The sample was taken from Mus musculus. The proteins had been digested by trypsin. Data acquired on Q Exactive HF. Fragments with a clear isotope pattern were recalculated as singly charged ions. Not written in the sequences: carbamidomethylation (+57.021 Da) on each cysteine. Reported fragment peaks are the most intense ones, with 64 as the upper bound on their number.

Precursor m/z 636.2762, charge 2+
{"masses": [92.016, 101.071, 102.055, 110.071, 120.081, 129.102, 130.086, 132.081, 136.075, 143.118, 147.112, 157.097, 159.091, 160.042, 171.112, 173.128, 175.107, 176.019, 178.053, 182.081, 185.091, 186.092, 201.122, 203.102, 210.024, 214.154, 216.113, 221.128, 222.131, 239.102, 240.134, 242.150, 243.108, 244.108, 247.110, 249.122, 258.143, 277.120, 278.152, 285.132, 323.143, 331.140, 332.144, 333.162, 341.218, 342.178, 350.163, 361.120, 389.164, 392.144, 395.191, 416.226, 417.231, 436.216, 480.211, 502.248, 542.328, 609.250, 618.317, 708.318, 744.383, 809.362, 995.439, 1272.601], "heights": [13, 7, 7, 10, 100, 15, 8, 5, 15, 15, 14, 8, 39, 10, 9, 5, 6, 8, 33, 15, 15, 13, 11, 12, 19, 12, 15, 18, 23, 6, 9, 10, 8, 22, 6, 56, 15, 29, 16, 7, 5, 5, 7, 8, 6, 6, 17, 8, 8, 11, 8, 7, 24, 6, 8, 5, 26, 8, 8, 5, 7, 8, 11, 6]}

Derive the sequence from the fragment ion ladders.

The neutral mass is 1270.538 Da for the 2+ precursor at m/z 636.2762.

From a start of water plus a proton (19.018), the y ions read from the C-terminal end:
y1 147.112: +128.094 = K
y2 278.152: +131.040 = M
y4 480.211: +202.059 = a mass that would fit A + M, or D + S
y5 609.250: +129.039 = tentatively E
y6 708.318: +99.068 = V
y7 809.362: +101.044 = T
y(n) 995.439: +186.077 = a mass that would fit W, or A + D, or E + G
Difference between MH+ and the last y ion: 276.11 = a mass that would fit E + F

The b-ion series, read from the N-terminus, with a start of 1.007 (one proton):
b2 277.120: +276.113 = a mass that would fit E + F
b3 392.144: +115.024 = D

Joining the ladders at b 392.144 and y 809.362: 71.05 = A

The steps fix [gap 276.113]DATV[gap 129.039][gap 202.059]MK, where a mass stands for residues that they leave open.

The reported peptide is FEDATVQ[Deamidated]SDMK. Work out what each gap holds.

The gap of 276.113 is FE, calculated 276.111.
The gap of 129.039 is Q[Deamidated], calculated 129.043.
The gap of 202.059 is SD, calculated 202.059.
Peptide mass: 1270.539 Da (calculated).

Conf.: very strong, 99%
Explained peaks: 102.06 [immonium E] | 120.08 [immonium F] | 129.10 [y1-18] | 130.09 [y1-17] | 147.11 [y1] | 249.12 [a2] | 277.12 [b2] | 278.15 [y2] | 392.14 [b3] | 480.21 [y4] | 609.25 [y5] | 708.32 [y6] | 809.36 [y7] | 995.44 [y9]